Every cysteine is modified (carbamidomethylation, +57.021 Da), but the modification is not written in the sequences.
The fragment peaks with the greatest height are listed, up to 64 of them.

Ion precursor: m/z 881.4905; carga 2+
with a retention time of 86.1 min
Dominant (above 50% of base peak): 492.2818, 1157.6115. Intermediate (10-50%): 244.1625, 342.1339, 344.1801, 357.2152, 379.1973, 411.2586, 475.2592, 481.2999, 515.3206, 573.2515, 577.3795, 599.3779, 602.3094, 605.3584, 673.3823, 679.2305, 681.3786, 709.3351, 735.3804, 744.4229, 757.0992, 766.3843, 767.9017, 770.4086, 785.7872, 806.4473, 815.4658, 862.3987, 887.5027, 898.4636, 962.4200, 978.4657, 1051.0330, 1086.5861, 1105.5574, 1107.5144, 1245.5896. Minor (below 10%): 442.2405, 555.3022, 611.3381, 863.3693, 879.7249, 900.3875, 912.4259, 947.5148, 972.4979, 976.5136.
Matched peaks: 244.1625 (y2 +PK) | 515.3206 (y5 +SLA) | 673.3823 (y7 +SA) | 744.4229 (y8 +A) | 815.4658 (y9 +A) | 1086.5861 (y12 +EAA) | 1157.6115 (y13 +A) | 379.1973 (b4) | 492.2818 (b5 +L) | 605.3584 (b6 +I) | 947.5148 (b10) | 411.2586 (y4-NH3) | 475.2592 (b5-NH3)
Best candidate: (-17.03)-QPVALIAEAAAASASLAPK (prob. 0.99)
Precursor mass error: -0.5 ppm
Matched intensity: 47%
Bond coverage: 9 of 18
Order taken from the database: Q1-A4, E8-A10, S13-A14, S15-A17, P18-K19

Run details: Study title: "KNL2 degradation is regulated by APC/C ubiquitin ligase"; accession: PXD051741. Derived from Arabidopsis thaliana. The sample: extract: IgG bead affinity purification, in-gel tryptic digest. Enzyme used for proteolysis: trypsin. Instrument used: maXis.